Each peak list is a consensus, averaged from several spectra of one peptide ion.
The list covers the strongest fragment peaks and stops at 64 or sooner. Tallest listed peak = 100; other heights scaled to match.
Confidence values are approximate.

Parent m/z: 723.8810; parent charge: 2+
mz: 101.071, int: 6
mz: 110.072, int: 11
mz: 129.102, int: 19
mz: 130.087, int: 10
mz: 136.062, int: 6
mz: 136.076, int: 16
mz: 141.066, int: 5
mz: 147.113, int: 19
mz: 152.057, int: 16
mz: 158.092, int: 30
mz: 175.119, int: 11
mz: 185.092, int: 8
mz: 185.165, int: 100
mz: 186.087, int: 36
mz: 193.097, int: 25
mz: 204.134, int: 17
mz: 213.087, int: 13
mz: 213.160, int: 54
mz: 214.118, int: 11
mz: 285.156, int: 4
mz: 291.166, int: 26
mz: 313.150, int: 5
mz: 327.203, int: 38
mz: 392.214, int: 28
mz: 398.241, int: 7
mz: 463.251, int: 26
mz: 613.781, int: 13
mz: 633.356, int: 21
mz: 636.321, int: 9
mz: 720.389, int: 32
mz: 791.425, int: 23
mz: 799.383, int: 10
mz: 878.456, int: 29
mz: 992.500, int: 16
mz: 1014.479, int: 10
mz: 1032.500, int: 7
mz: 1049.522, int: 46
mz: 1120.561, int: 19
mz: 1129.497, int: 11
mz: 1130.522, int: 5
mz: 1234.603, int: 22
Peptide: LVNAGNSASGLATSGK 0.99
Formula: C59H103N19O23
Monoisotopic mass: 1445.7474 Da
Intensity explained: 78%
Organism: Escherichia coli
Annotation: 147.113 [y1]; 204.134 [y2]; 291.166 [y3]; 392.214 [y4]; 463.251 [y5]; 633.356 [y7]; 720.389 [y8]; 791.425 [y9]; 878.456 [y10]; 992.500 [y11]; 1049.522 [y12]; 1120.561 [y13]; 1234.603 [y14]; 213.160 [b2]; 327.203 [b3]; 398.241 [b4]; 129.102 [y1-H2O]; 130.087 [y1-NH3]; 1032.500 [y12-NH3]; 185.165 [a2]; 158.092 [internal NA-CO]; 186.087 [internal NA]; 214.118 [internal VN]; 285.156 [internal VNA]

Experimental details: Origin (species): Escherichia coli. These are HCD spectra.